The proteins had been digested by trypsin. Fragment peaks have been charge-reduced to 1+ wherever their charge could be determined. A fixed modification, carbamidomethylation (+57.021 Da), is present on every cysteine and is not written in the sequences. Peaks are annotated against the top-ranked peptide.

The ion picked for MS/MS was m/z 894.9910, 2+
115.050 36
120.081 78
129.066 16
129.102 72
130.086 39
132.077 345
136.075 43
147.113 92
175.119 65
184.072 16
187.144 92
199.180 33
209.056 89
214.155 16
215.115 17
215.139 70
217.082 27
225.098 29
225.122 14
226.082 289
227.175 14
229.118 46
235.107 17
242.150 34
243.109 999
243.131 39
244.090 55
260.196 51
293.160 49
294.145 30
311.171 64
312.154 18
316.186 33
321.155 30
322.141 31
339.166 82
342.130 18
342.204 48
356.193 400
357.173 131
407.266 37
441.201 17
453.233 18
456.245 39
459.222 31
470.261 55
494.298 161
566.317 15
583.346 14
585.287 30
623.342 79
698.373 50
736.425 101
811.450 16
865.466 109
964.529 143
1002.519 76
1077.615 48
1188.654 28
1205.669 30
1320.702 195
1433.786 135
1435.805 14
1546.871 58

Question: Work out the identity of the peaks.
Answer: 147.113 -> y1 +K, 260.196 -> y2 +L, 407.266 -> y3 +F, 494.298 -> y4 +S, 623.342 -> y5 +E, 736.425 -> y6 +L, 865.466 -> y7 +E, 964.529 -> y8 +V, 1077.615 -> y9 +L, 1205.669 -> y10 +Q, 1320.702 -> y11 +D, 1433.786 -> y12 +I, 1546.871 -> y13 +I, 243.109 -> b2 +NQ, 356.193 -> b3 +I, 129.102 -> y1-18, 130.086 -> y1-17, 1188.654 -> y10-17, 225.098 -> b2-18, 226.082 -> b2-17, 339.166 -> b3-17, 215.115 -> a2, 199.180 -> int II-28, 214.155 -> int QI-28, 217.082 -> int ES, 227.175 -> int II, 229.118 -> int ID, 235.107 -> int SF, 242.150 -> int QI, 342.204 -> int IID, 456.245 -> int DQLV, 470.261 -> int QIID, 120.081 -> Imm-F

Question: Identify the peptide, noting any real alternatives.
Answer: NQIIDQLVELESFLK
Estimated confidence: 99%

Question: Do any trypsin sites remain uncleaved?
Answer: The peptide contains none.

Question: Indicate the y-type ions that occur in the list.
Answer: y1, y2, y3, y4, y5, y6, y7, y8, y9, y10, y11, y12 and y13.

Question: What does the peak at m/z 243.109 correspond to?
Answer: m/z 243.109 is labelled b2, which refers to the first 2 residues (NQ), charge 1+.